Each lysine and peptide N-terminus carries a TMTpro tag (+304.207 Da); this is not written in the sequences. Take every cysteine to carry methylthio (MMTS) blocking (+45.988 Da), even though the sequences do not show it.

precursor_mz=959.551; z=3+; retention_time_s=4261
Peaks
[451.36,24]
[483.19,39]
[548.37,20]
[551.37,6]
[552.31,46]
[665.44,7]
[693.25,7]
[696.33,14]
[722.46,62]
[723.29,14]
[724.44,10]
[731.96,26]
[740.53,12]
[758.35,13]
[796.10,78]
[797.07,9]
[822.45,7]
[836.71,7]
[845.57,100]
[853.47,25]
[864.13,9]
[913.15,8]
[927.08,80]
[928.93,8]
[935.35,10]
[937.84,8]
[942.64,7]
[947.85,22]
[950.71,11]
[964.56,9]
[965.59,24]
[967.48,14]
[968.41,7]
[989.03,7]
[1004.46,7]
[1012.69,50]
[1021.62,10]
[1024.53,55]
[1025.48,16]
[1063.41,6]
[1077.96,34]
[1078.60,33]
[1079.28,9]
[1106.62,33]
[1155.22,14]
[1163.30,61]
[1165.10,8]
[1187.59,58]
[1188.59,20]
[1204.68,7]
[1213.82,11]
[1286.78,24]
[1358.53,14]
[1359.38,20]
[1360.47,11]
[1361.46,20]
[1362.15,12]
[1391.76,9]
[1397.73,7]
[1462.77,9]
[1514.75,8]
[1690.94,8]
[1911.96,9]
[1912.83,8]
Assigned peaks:
y(1): 451.36
b(3) 2+: 483.19
y(2): 552.31
y(3): 665.44
b(7) 2+: 696.33
y(4): 722.46
y(4) isotope: 723.29
b(8) 2+: 731.96
b(9) 2+: 796.10
a(2): 822.45
b(10)-H2O 2+: 836.71
b(10) 2+: 845.57
y(5): 853.47
b(11) 2+: 927.08
b(3): 965.59
y(6): 967.48
y(6) isotope: 968.41
b(13) 2+: 1012.69
y(7): 1024.53
y(7) isotope: 1025.48
b(14) 2+: 1077.96
b(15) 2+: 1106.62
b(16) 2+: 1163.30
y(8): 1187.59
y(8) isotope: 1188.59
b(17)-H2O 2+: 1204.68
b(17) 2+: 1213.82
y(9): 1286.78
b(7): 1391.76
y(10)-NH3: 1397.73
b(8): 1462.77
y(15): 1911.96
y(15) isotope: 1912.83
Sequences that fit:
1. LKDPSLEAQVYGNMGITK, secure
Chemical formula: C110[13C]21H217N25[15N]6O37S | Monoisotopic mass: 2875.6299 Da | Bonds covered: 12 of 17 | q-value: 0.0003 | Protein's organism: Homo sapiens

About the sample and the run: In terms of species, the sample is from Homo sapiens. Conditions of this sample: strain: neuroblastoma cell line expressing inducible ALK-BirA*; material: cells; extract: streptavidin pull-down of biotinylated proteins. Digestion enzyme: trypsin. Recorded with CID fragmentation (instrument: Orbitrap Fusion Lumos). Fragment m/z values are accurate only to about 0.5.